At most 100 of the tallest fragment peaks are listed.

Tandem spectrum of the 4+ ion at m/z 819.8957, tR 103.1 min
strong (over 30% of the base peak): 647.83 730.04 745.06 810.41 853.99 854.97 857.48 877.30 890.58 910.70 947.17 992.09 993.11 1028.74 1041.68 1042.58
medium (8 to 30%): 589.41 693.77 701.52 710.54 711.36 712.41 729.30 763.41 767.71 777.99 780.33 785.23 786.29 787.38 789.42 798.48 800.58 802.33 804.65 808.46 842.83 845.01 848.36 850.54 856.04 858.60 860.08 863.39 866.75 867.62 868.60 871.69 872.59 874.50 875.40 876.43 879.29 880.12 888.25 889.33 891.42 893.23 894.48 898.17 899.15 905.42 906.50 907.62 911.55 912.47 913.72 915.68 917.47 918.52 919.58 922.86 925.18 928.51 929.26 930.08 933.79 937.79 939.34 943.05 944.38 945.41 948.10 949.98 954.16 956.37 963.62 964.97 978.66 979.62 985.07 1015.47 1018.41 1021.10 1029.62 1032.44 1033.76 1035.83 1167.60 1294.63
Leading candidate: QINLELYASYVYLSMSC(cam)YFDRDDVALK
How sure: fairly confident
Lower-ranked matches: nothing close
Chemical formula: C148H222N34O46S2 | Calculated monoisotopic mass: 3275.5519 Da | Share of listed intensity explained: 22% | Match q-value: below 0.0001 | Protein match: Ferritin heavy chain (Fth1, P09528) | Residues: 24-50 | Organism: Mus musculus | Precursor neutral mass: 3275.554 Da
Annotated peaks: y(12)(2+) (745.06), y(13)(2+) (810.41), y(14)(2+) (853.99), b(7)-NH3 (857.48), b(7)-NH3 iso1 (858.60), b(7) (874.50), b(7) iso1 (875.40), y(15)(2+) (910.70), b(8) (945.41), y(16)(2+) (992.09), b(9) (1032.44), y(17)(2+) (1041.68), b(11) (1294.63)

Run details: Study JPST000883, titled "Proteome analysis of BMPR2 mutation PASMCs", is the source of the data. Source species: Mus musculus. The sample: material: pulmonary artery smooth muscle cells; treatment: hypoxia. Proteolytic enzyme: trypsin. Data were collected on Orbitrap Fusion ETD. Fragment masses are of low resolution, good to about 0.5 m/z.